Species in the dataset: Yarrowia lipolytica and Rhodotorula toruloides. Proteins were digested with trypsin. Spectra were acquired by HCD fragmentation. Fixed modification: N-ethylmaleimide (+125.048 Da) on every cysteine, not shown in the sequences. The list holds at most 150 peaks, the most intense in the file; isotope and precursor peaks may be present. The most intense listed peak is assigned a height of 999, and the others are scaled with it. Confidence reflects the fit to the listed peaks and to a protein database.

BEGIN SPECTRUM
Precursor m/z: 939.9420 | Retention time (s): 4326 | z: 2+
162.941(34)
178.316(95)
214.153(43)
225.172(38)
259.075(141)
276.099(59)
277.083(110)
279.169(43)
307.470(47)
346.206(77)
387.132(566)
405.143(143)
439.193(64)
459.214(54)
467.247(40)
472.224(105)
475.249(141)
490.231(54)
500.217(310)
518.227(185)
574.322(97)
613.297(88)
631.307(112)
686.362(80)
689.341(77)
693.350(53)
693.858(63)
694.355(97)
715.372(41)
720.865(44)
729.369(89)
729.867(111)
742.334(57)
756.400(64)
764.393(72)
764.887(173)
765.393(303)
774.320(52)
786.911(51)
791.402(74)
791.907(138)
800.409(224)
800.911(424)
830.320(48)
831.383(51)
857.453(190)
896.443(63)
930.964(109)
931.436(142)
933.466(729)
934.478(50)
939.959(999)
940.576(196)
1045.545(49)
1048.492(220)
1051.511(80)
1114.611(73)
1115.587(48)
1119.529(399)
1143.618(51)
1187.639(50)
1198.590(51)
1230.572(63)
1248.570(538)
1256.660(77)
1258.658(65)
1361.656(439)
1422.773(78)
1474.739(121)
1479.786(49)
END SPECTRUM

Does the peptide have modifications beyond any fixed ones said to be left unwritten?
Reportable modification: yes; oxidation on M2.

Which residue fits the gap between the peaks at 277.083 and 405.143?
Subtraction gives 128.060, which matches the residue mass of glutamine (Q) (128.059).

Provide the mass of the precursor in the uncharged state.
1877.869 Da, i.e. (m/z − 1.00728) × 2.

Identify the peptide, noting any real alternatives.
EM(ox)QLLEADPFDVEAQK
ID confidence: 0.99
Close rivals: none

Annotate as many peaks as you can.
b2-18 = 259.075 | int M(ox)Q = 276.099 | b2 = 277.083 | y3 = 346.206 | b3-18 = 387.132 | b3 = 405.143 | y4 = 475.249 | a4 = 490.231 | b4-18 = 500.217 | b4 = 518.227 | y5 = 574.322 | b5-18 = 613.297 | b5 = 631.307 | y6 = 689.341 | b7 = 831.383 | prec-17^2+ = 931.436 | y8 = 933.466 | y8 iso1 = 934.478 | y9 = 1048.492 | y10 = 1119.529 | y11 = 1248.570 | y12 = 1361.656 | y13 = 1474.739